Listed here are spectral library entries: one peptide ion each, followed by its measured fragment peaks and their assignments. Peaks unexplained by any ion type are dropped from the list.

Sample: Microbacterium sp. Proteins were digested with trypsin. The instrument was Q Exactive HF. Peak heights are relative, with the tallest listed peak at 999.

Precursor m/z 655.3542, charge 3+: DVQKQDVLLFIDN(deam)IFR
175.119 341 y1
187.107 325 a2
435.269 447 y3
550.300 427 y4
665.331 898 y5
714.341 287 b6
778.412 876 y6
925.481 976 y7
926.486 999 b8
Assignment confidence: 0.98